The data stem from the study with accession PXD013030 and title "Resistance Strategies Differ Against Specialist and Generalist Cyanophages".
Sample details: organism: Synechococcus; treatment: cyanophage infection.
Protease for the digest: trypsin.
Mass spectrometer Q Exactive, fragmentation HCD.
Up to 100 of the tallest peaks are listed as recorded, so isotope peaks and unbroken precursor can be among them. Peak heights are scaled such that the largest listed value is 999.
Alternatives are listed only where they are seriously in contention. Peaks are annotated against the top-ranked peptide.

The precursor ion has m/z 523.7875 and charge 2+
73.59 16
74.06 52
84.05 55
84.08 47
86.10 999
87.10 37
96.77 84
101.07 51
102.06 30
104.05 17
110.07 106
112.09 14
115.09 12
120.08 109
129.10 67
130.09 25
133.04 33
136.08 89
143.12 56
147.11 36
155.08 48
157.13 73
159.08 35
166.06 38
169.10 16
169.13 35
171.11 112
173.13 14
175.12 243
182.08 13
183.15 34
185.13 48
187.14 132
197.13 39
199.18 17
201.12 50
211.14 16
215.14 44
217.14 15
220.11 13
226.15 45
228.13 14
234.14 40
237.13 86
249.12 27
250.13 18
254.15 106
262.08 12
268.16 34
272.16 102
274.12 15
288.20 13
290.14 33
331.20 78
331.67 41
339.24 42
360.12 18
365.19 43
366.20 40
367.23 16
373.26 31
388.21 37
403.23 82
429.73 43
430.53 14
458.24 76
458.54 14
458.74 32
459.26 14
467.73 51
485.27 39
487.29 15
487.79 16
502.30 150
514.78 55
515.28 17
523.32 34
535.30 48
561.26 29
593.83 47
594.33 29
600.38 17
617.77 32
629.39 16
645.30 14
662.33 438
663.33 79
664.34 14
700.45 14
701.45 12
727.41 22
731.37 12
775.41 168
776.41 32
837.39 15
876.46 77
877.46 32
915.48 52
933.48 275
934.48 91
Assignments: immonium T (74.06) | immonium L/I (86.10) | immonium L/I isotope (87.10) | immonium R-NH3 (112.09) | immonium C(cam) (133.04) | a2 (143.12) | int. GT (159.08) | b2 (171.11) | y1 (175.12) | int. TL-CO (187.14) | int. TL-H2O (197.13) | int. TL (215.14) | b3-H2O (254.15) | b3 (272.16) | int. LC[+57.0215] (274.12) | y2 (290.14) | y5++ (331.67) | b4-H2O (367.23) | y6++ (388.21) | y3 (403.23) | y7-H2O++ (429.73) | y8-H2O++ (458.24) | y8-H2O++ isotope (458.74) | y4-NH3 (485.27) | y4 (502.30) | p-H2O++ (514.78) | p-H2O++ isotope (515.28) | y5-NH3 (645.30) | y5 (662.33) | y5 isotope (663.33) | y5 2nd isotope (664.34) | y6 (775.41) | y6 isotope (776.41) | y7 (876.46) | y7 isotope (877.46) | y8-H2O (915.48) | y8 (933.48) | y8 isotope (934.48)
Rank 1: IGTLC[+57.0215]VIDR (toss-up, 50%) or LGTLC[+57.0215]VIDR (toss-up, 50%)
Precursor neutral mass: 1045.560 Da